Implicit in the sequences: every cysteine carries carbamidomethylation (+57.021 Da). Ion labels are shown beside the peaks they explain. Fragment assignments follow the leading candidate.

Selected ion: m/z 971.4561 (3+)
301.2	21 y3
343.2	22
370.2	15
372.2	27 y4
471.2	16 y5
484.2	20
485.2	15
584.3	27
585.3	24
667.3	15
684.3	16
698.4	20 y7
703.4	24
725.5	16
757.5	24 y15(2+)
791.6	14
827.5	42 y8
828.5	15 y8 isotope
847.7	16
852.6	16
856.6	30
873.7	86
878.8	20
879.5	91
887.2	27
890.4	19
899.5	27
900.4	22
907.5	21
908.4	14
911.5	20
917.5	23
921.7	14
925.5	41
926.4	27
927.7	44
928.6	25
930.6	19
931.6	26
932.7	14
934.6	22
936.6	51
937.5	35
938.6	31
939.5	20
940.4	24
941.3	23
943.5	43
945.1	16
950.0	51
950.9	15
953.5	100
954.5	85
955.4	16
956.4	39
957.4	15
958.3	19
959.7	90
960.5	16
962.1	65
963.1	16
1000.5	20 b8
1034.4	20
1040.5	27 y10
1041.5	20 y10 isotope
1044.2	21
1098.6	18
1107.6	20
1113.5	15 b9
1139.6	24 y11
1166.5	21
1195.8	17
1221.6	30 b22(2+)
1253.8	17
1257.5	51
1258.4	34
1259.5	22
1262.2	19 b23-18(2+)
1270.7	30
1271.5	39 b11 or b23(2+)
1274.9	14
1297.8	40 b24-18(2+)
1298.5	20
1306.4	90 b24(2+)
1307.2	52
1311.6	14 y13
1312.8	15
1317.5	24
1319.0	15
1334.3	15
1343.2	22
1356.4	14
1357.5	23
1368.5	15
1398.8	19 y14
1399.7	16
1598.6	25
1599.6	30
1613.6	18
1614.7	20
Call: NHKEEM(ox)SQLTGQN(deam)SGDVNVEINVAPGK, 30%; else NHKEEM(ox)SQLTGQ(deam)NSGDVNVEINVAPGK, 20%; else N(deam)HKEEM(ox)SQLTGQNSGDVNVEINVAPGK, 15%; else NHKEEM(ox)SQLTGQNSGDVNVEINVAPGK as its M+1 isotope, 10%
Observed mass: 2911.346 Da

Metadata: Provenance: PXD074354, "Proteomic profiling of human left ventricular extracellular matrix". Material from Homo sapiens was analysed. Decellularized human left ventricular extracellular matrix, used as a scaffold for recellularized engineered heart tissues in cardiotoxicity testing, was profiled by proteomics to characterize its composition. Pooled matrix samples were extracted into guanidine-soluble and guanidine-insoluble fractions and analysed by LC-MS/MS. Digestion protease: trypsin. Fragmentation by CID; spectra measured on LTQ Orbitrap. Fragment tolerance: 0.5 m/z.